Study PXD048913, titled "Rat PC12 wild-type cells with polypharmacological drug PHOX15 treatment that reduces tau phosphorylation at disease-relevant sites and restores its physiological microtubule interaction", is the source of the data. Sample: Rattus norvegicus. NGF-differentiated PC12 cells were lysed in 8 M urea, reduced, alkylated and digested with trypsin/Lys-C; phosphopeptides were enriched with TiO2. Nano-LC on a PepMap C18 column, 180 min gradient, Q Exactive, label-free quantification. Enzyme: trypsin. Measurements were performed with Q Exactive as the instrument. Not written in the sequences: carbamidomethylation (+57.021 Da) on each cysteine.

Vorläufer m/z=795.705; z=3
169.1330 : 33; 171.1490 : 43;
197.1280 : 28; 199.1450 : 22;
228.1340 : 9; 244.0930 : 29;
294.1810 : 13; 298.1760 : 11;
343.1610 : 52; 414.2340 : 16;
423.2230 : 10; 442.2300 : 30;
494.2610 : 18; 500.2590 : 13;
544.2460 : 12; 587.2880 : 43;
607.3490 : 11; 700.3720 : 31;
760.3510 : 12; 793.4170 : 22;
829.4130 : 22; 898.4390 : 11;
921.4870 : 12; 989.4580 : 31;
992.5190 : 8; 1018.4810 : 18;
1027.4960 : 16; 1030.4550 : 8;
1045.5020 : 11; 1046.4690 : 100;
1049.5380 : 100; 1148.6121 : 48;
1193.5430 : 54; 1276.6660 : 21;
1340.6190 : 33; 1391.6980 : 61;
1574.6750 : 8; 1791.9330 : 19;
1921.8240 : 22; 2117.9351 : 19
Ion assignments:
y4: 500.2590
y5 +S: 587.2880
y6 +L: 700.3720
y7 +E: 829.4130
y8 +C: 989.4580
y9 +G: 1046.4690
y10 +F: 1193.5430
y11 +F: 1340.6190
y16: 1921.8240
y18 +PV: 2117.9351
b2 +VP: 197.1280
b9: 898.4390
b10 +F: 1045.5020
b10-H2O: 1027.4960
a2: 169.1330
int PVT: 298.1760
int PVTMD: 544.2460
Peptide call: VPAPVTMDSFFFGCELSSHTR
ID confidence: firm, 99%
Molecular formula: C106H157N27O32S2
Matched intensity: 45%
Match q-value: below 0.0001
From protein: Nucleoplasmin-3 (Npm3, D3ZYK9)
Taxon: Rattus norvegicus
Precursor neutral mass: 2384.093 Da
Order taken from the database: V1-P2, P4-V5, T6-S9, S18-R21